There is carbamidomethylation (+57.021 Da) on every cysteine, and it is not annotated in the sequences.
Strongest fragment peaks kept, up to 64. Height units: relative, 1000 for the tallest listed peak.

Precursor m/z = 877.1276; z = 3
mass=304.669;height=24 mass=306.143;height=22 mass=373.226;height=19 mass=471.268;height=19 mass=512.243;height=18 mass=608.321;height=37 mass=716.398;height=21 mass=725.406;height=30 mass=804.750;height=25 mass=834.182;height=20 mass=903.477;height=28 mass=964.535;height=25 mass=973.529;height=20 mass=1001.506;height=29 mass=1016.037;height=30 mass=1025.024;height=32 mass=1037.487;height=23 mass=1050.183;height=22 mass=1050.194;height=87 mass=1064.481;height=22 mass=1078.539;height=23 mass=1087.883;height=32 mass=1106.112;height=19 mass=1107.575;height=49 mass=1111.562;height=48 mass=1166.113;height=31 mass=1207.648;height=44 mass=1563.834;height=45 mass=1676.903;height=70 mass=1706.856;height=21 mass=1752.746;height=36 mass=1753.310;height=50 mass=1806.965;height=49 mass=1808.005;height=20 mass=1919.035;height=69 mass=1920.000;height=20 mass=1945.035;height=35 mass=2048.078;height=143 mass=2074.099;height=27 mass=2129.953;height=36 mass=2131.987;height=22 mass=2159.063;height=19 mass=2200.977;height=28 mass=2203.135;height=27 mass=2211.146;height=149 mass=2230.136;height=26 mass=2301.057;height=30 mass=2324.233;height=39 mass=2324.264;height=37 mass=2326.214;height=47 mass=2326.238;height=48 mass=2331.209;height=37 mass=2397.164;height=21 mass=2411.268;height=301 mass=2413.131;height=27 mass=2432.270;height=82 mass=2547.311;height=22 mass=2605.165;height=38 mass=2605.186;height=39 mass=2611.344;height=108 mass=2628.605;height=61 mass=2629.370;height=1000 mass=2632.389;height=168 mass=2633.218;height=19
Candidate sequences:
* AFSLYELELDQIKN[Deamidated]DLKHAPQR [probable]
* AFSLYELELDQ[Deamidated]IKNDLKHAPQR [unlikely]
Molecular formula: C118H185N31O37 | Explained intensity: 55% | Bond coverage: 13 of 21 | Source protein: T9SS C-terminal target domain-containing protein (D1632_16740, A0A3M7L8S5) | Organism: Chryseobacterium nematophagum | Neutral mass: 2628.361 Da | Residues whose order the peaks leave open: A1-F2, D10-I12, K13-N14, D15-K17, P20-R22
What each peak is for the leading candidate:
  2629.370 parent
  2411.268 y20
  2211.146 y18
  2048.078 y17
  1676.903 y14
  1919.035 y16
  1563.834 y13
  1207.648 y10
  2324.233 y19
  608.321 y5
  1016.037 y17-NH3^2
  903.477 y15^2
  2230.136 b19
  964.535 y8
  304.669 y5^2
  306.143 b3
  716.398 y12-NH3^2
  471.268 y4
  2159.063 b18

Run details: Sample from Chryseobacterium nematophagum. Sample details: material: culture supernatant (secreted proteins); genotype: wild type; time: overnight culture; extract: TCA precipitation. Protease for the digest: trypsin. Measurements were performed with timsTOF HT as the instrument.